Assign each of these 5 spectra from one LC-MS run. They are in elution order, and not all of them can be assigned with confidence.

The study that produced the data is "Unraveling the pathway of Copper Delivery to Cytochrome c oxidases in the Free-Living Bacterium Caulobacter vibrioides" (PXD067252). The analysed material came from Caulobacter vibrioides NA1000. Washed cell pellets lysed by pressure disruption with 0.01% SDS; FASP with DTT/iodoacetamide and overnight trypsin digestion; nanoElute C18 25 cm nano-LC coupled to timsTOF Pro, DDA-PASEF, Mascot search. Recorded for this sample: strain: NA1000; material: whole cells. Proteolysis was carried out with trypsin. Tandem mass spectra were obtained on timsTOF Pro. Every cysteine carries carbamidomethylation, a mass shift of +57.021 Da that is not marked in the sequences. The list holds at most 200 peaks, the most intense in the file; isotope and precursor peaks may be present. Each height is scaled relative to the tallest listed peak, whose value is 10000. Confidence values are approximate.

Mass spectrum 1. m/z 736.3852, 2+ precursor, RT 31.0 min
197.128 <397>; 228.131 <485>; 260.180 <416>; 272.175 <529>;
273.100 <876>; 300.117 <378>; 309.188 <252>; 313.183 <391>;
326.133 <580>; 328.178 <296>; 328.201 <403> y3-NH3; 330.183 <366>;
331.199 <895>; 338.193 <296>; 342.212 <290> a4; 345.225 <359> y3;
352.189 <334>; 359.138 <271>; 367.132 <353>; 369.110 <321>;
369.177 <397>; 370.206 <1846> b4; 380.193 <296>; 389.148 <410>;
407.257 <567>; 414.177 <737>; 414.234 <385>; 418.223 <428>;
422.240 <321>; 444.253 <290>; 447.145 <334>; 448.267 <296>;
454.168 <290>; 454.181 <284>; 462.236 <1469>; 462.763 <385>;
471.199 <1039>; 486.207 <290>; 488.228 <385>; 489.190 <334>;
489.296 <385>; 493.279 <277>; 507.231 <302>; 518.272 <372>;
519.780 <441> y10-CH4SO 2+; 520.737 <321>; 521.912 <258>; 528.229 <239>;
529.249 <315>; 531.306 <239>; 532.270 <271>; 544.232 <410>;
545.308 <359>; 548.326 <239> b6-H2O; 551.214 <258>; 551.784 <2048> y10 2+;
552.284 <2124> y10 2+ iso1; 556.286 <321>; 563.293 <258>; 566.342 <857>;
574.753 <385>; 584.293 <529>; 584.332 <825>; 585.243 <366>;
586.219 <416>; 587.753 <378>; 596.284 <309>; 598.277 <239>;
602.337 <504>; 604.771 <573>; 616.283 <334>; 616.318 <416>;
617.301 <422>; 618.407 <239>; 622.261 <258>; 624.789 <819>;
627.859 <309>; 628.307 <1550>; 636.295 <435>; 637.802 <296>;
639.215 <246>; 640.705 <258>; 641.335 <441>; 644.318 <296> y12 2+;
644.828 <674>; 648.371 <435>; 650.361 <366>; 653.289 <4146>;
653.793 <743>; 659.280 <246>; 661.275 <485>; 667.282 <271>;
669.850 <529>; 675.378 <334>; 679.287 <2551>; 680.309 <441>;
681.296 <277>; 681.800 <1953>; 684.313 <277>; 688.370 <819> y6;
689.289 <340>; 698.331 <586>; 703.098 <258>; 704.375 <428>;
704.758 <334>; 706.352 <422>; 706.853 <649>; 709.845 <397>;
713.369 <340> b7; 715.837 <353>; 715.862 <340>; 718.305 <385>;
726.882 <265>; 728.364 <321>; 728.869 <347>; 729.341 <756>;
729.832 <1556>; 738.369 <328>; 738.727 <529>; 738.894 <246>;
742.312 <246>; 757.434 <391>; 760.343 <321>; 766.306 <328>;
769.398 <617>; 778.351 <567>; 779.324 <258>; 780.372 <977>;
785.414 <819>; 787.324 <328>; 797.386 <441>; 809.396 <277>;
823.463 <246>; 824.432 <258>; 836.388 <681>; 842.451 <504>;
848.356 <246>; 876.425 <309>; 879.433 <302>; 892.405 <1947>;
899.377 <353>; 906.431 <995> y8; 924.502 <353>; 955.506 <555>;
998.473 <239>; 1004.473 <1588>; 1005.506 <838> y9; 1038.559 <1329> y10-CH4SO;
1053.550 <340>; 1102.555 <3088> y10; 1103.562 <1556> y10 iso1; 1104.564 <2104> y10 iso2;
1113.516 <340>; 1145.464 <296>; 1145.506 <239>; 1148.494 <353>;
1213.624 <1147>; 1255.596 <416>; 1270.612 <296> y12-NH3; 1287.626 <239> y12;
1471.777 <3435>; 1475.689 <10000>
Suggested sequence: ALGQPVM(+15.99)AEVDAVR
Est. probability: 90%
Chemical formula: C62H106N18O21S
Cleavages seen: 7 of 13
Protein's organism: Caulobacter vibrioides

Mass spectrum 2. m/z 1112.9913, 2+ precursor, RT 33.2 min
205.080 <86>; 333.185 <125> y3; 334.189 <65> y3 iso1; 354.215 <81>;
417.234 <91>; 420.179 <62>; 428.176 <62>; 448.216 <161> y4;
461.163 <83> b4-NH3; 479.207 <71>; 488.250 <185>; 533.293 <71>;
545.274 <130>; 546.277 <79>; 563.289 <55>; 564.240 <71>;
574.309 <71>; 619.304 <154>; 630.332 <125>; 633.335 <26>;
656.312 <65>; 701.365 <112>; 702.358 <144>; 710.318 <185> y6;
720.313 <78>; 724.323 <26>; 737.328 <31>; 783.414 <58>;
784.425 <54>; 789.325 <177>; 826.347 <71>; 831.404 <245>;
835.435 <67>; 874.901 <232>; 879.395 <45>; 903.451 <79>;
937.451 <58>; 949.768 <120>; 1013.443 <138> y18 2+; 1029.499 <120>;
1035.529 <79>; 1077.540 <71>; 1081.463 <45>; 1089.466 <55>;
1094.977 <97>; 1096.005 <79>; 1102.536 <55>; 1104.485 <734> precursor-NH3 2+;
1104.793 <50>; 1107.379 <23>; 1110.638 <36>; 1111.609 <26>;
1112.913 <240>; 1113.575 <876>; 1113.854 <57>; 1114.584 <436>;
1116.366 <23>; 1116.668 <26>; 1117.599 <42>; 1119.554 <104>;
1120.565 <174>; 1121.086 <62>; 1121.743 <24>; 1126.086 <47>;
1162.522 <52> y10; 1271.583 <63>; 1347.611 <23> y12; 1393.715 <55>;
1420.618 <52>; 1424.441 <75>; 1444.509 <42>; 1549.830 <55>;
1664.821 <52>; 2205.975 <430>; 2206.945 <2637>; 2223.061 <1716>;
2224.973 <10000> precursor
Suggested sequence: QAYDLSEAGQSHLDFDDTGR
Est. probability: 60%

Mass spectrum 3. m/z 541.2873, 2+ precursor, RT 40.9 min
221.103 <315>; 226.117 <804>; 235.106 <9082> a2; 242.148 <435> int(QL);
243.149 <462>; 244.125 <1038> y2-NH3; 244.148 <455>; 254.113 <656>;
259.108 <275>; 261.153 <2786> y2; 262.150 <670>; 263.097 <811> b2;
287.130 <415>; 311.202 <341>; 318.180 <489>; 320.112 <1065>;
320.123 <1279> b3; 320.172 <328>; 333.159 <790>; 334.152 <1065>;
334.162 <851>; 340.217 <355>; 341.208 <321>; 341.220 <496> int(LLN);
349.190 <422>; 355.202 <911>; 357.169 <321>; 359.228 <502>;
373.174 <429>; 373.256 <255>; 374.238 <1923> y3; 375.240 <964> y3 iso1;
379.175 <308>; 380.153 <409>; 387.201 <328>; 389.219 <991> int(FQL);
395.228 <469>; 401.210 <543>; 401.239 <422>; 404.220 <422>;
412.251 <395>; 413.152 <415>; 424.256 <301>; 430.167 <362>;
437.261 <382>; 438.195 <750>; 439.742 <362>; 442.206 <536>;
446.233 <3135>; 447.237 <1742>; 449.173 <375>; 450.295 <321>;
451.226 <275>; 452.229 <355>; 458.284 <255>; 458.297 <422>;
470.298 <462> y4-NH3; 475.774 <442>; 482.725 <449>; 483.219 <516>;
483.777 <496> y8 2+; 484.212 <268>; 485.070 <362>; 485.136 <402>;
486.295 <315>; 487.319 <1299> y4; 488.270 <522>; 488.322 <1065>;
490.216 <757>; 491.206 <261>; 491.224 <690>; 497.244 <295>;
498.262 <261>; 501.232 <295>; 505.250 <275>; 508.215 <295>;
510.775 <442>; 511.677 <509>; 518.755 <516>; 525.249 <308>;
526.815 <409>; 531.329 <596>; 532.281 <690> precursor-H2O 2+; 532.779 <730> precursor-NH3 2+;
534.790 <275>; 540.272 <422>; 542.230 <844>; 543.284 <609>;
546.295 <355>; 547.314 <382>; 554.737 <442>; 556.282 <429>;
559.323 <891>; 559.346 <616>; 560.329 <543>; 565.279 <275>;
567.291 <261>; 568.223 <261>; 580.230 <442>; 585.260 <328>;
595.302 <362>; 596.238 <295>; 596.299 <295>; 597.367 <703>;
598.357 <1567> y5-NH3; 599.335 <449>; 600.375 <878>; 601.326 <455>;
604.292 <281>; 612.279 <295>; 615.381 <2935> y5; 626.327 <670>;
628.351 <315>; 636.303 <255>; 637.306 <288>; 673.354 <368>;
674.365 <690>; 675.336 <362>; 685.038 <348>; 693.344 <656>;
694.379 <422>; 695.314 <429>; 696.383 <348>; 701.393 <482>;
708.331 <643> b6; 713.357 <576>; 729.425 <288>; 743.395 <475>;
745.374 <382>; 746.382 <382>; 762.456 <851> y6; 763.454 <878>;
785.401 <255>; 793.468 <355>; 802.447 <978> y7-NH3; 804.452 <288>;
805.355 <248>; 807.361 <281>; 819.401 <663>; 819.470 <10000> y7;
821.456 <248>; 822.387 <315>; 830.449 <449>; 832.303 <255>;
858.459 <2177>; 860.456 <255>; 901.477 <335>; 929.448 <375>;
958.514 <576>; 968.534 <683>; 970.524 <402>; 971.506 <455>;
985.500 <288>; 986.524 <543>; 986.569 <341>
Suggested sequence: DFGFQLLNK
Est. probability: 65%
Alternatives: DFGFQILNK (30%)
These differ only by I and L, which have the same mass.

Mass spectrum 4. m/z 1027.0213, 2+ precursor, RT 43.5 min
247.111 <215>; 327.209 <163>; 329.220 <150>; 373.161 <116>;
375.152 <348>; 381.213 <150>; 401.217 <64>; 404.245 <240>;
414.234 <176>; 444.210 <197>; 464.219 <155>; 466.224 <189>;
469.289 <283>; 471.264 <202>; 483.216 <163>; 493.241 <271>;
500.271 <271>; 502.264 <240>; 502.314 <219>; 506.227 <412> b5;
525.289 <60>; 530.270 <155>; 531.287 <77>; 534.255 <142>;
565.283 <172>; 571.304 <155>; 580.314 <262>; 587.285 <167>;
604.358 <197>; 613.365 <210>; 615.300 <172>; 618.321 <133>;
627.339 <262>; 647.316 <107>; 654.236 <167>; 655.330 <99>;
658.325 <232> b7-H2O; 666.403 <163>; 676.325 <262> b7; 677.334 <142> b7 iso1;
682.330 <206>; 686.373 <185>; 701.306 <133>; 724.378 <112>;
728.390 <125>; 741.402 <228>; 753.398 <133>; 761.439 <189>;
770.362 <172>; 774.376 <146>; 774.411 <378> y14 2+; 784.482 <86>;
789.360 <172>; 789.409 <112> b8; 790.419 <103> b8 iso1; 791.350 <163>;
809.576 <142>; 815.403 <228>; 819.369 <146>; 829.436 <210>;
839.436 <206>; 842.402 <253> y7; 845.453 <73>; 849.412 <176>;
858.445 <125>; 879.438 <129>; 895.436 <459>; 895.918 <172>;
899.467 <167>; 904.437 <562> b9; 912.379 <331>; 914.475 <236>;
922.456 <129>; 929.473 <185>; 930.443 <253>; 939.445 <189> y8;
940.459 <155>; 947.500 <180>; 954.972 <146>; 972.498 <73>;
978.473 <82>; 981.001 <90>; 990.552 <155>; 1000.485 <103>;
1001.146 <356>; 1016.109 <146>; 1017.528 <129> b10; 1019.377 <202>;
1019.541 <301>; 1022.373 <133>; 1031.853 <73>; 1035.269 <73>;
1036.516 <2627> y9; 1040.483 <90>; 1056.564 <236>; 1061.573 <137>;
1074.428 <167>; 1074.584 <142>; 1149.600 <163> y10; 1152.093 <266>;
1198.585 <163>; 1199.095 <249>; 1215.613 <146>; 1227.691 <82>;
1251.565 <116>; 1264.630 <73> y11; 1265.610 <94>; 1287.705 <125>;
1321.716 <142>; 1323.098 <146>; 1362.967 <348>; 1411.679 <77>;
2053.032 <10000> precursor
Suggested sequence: AFADTGLLDIPPAAHAWMR
Est. probability: 90%
Chemical formula: C94H141N25O25S
Cleavages seen: 7 of 18
Protein's organism: Caulobacter vibrioides

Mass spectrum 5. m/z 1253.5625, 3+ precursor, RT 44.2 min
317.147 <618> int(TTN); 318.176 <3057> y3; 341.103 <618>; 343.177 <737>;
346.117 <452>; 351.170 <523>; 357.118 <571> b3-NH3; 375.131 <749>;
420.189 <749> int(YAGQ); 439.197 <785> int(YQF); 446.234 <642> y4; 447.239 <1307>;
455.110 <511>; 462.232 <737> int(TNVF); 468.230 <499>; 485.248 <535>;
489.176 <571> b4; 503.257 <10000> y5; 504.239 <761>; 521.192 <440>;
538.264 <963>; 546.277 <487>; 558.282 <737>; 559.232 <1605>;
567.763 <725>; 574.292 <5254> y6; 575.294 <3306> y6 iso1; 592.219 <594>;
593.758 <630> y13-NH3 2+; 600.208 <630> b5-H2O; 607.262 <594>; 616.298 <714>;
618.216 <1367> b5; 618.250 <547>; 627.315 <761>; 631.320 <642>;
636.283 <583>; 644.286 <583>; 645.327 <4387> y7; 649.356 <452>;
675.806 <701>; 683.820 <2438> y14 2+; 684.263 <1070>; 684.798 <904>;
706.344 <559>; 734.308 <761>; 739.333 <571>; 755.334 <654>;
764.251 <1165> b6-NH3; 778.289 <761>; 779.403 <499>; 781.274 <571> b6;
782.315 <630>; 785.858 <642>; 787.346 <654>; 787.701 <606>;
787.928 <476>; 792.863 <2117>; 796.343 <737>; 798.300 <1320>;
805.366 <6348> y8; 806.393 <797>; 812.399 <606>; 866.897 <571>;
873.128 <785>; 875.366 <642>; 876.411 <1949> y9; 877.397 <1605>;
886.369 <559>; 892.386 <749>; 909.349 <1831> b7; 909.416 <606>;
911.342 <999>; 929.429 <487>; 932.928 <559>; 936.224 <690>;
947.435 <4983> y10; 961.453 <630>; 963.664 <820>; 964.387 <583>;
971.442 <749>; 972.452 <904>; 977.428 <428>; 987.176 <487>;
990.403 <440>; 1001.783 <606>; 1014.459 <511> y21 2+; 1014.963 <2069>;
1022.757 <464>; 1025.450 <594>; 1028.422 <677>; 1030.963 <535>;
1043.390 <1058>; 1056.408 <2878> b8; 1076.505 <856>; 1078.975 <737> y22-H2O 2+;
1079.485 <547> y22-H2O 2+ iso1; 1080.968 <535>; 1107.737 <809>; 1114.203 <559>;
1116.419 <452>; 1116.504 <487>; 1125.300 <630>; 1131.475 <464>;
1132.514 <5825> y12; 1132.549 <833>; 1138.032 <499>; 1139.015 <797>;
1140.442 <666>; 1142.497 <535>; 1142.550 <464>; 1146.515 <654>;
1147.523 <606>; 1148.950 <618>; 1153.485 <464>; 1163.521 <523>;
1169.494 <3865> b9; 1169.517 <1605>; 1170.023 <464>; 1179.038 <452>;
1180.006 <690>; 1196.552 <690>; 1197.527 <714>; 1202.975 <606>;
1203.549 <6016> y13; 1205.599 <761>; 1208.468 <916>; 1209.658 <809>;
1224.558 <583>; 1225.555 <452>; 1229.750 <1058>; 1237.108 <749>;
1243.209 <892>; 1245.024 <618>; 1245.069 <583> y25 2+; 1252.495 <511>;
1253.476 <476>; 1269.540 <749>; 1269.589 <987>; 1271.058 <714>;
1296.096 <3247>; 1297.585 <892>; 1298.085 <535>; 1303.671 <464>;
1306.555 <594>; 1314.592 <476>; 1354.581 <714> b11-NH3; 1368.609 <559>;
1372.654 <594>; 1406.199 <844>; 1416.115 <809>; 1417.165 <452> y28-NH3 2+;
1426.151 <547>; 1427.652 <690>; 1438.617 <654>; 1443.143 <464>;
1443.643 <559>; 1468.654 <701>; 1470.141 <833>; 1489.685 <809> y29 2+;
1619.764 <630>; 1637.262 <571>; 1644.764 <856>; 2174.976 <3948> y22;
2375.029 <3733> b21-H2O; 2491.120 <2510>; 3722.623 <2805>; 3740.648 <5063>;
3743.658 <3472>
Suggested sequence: MNQDEYQFITTNVFSGSDLTTYAGQAACAAGQNGK
Est. probability: 99%
Chemical formula: C159H240N44O58S2
Cleavages seen: 20 of 34
Protein's organism: Caulobacter vibrioides